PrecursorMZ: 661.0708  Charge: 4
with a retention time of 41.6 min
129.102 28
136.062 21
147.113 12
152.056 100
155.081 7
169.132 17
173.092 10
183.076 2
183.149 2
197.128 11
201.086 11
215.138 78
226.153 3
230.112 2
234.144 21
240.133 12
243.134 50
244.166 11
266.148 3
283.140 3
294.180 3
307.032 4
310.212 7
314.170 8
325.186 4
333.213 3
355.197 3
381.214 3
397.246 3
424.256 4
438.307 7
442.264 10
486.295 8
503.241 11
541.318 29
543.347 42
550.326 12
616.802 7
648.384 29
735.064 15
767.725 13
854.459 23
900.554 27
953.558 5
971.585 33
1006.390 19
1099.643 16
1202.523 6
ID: LEAEEGRNS[Phospho]LS[Phospho]PVQATQKPLVSK (probable)
Monoisotopic mass: 2640.2561 Da | Precursor error: -0.8 ppm | Cleavages seen: 10 of 22 | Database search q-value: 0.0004 | Protein match: Ladinin-1 (LAD1, O00515) | Residues: 113-135 | Order not fixed by the main ion series: L1-E2, E4-S11, P12-V13, T16-K18, P19-L20
Ions assigned:
129.102 28 [y(1)-H2O]
136.062 21 [unassigned]
147.113 12 [y(1)]
152.056 100 [unassigned]
155.081 7 [internal-AT-H2O]
169.132 17 [internal-PV-CO]
173.092 10 [internal-AT]
183.076 2 [internal-EA-H2O]
183.149 2 [unassigned]
197.128 11 [internal-PV]
201.086 11 [internal-EA]
215.138 78 [a(2)]
226.153 3 [internal-KP]
230.112 2 [internal-TQ]
234.144 21 [y(2)]
240.133 12 [unassigned]
243.134 50 [b(2)]
244.166 11 [unassigned]
266.148 3 [unassigned]
283.140 3 [unassigned]
294.180 3 [unassigned]
307.032 4 [unassigned]
310.212 7 [internal-PLV]
314.170 8 [b(3)]
325.186 4 [internal-PVQ]
333.213 3 [y(3)]
355.197 3 [unassigned]
381.214 3 [unassigned]
397.246 3 [internal-PLVS]
424.256 4 [unassigned]
438.307 7 [internal-KPLV]
442.264 10 [y(8)-NH3²⁺]
486.295 8 [y(9)²⁺]
503.241 11 [unassigned]
541.318 29 [y(10)-H2O²⁺]
543.347 42 [y(5)]
550.326 12 [y(10)²⁺]
616.802 7 [unassigned]
648.384 29 [y(12)²⁺]
735.064 15 [unassigned]
767.725 13 [unassigned]
854.459 23 [unassigned]
900.554 27 [y(8)]
953.558 5 [unassigned]
971.585 33 [y(9)]
1006.390 19 [unassigned]
1099.643 16 [y(10)]
1202.523 6 [unassigned]

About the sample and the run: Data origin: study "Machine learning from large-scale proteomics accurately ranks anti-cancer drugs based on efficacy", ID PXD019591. Species: Homo sapiens. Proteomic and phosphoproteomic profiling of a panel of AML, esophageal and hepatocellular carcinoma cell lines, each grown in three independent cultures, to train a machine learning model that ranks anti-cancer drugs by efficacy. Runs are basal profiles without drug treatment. The sample: material: cancer cell line. The protease here was trypsin. The instrument used was Q Exactive Plus.